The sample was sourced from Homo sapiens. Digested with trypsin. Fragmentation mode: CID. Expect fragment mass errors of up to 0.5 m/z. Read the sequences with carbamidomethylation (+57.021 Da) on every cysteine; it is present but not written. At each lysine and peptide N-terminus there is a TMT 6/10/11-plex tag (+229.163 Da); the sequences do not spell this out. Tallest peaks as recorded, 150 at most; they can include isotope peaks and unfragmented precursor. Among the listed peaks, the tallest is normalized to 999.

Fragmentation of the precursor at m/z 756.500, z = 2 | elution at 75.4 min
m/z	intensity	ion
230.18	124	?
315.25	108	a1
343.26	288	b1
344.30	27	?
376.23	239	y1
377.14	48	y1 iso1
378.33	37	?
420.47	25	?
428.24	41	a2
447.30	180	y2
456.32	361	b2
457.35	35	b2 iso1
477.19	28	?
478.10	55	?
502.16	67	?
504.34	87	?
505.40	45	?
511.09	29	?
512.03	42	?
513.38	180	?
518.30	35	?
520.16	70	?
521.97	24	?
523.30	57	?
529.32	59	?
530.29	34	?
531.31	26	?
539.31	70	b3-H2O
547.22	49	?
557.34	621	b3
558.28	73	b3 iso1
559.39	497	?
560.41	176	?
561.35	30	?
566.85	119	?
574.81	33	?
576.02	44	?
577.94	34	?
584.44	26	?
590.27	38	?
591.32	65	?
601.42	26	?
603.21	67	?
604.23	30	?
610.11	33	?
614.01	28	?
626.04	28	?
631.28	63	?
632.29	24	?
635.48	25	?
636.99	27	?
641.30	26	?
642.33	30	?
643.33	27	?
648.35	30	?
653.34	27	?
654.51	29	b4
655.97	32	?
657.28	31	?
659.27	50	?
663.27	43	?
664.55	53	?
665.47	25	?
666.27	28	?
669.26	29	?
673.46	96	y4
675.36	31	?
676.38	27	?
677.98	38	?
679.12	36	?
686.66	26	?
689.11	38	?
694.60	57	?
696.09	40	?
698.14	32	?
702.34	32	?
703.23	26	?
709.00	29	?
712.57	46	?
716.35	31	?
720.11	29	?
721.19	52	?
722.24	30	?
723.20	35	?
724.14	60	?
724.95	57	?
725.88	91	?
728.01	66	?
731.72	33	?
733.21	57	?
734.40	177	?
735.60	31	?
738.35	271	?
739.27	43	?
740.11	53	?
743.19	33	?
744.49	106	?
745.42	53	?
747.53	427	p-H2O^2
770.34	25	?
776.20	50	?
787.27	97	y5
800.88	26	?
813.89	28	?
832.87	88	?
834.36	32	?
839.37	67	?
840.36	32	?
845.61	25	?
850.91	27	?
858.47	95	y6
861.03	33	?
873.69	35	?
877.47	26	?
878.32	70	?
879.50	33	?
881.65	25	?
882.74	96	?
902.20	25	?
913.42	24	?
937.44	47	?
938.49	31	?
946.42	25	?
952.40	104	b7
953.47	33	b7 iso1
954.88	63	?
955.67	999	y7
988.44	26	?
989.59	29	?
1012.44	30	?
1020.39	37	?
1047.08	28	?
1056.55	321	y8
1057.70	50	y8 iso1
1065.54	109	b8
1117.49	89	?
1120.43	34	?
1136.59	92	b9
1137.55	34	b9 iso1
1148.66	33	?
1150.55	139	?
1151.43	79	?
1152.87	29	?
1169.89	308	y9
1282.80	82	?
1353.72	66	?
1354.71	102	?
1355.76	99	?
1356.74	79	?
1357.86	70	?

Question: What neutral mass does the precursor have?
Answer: 1510.985 Da, the result of (m/z minus 1.00728) times 2.

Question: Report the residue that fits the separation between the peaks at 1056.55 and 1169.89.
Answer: Taking the difference yields 113.34, in agreement with leucine or isoleucine (L/I), residue mass 113.08.

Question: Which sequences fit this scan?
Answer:
#1 LLTPANLLAK, probability 99%

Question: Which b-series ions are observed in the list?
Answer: b1, b2, b3, b4, b7, b8 and b9.

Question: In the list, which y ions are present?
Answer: y1, y2, y4, y5, y6, y7, y8 and y9.

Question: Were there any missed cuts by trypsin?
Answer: Count: 0.